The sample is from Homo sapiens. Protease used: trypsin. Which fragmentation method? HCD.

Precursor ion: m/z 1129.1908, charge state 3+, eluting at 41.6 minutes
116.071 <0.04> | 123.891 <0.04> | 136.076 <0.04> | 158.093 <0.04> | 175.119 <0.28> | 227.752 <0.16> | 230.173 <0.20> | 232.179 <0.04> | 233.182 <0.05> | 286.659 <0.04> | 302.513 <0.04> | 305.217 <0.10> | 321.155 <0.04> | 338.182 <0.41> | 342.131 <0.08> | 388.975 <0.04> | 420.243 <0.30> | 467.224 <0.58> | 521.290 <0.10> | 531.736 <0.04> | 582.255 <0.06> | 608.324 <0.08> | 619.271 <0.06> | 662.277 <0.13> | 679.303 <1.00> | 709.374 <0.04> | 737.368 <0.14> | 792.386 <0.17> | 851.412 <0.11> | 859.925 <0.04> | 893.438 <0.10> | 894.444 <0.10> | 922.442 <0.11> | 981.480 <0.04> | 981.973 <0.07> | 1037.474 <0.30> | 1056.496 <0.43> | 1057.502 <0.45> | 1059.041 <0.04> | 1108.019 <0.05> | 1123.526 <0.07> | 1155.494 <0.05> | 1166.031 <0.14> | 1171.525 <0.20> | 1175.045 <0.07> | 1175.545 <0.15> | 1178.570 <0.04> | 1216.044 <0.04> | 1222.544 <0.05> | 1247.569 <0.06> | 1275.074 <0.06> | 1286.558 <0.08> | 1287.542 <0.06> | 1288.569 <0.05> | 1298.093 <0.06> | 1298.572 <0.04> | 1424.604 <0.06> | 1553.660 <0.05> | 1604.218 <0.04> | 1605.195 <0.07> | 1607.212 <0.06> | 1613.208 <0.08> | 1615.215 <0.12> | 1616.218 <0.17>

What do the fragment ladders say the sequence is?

At charge 3+, a precursor m/z of 1129.1908 gives a neutral mass of 3384.551 Da.

y series (read from the C-terminus; start 19.018, water plus a proton):
y1 175.119: +156.101 = R
y2 338.182: +163.063 = Y
y3 467.224: +129.042 = E
y4 582.255: +115.031 = D
y5 679.303: +97.048 = P
y6 792.386: +113.083 = L/I
y7 893.438: +101.052 = T
y8 1056.496: +163.058 = Y
y9 1171.525: +115.029 = D
y10 1286.558: +115.033 = D
From the final y ion to the whole peptide (MH+): 2099.00 = residues left unassigned

b series from the N-terminal end, starting value H+ (1.007):
b1 420.243: +419.236 = D with the terminal +304.21
b2 521.290: +101.047 = T
b3 608.324: +87.034 = S
b4 737.368: +129.044 = E
b5 851.412: +114.044 = N
b6 922.442: +71.030 = A
b7 1037.474: +115.032 = D
b9 1222.544: +185.070 = a gap consistent with A + N, or G + Q
b11 1424.604: +202.060 = a gap consistent with A + M, or D + S
b12 1553.660: +129.056 = E

Given the precursor mass, the b ion at 1553.660 and the y ion at 1286.558 break bonds that are 546.35 apart: a gap consistent with K(+304.21) + N

The steps fix [TMTpro]-DTSENAD[185.070 Da][202.060 Da]E[546.35 Da]DDYTLPDEYR, where a mass stands for residues that they leave open. Mass does not tell L from I, so L stands for either.

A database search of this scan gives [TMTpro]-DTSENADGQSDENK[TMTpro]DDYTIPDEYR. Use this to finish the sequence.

185.070 = GQ (calculated 185.080)
202.060 = SD (calculated 202.059)
546.35 = NK[TMTpro] (calculated 546.345)
Whole peptide: calculated 3384.536 Da, measured 3384.551.

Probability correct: 99%
Annotated peaks: 679.303 y5, 467.224 y3, 1057.502 y8 iso1, 1056.496 y8, 338.182 y2, 420.243 b1, 1037.474 b7, 175.119 y1, 1171.525 y9, 792.386 y6, 1175.545 y17++ iso1, 1166.031 y17-H2O++, 737.368 b4, 662.277 y5-NH3, 922.442 b6, 851.412 b5, 305.217 whole tag, 894.444 a6, 521.290 b2, 893.438 y7, 342.131 int PDE, 1286.558 y10, 608.324 b3, 981.973 y13++ iso1, 1123.526 precursor-NH3+++, 1175.045 y17++, 582.255 y4, 1424.604 b11, 1108.019 b15++, 1553.660 b12, 1222.544 b9, 1288.569 b18-H2O++, 859.925 y11++, 158.093 y1-NH3, 136.076 Y immonium, 709.374 a4, 981.480 y13++, 321.155 y2-NH3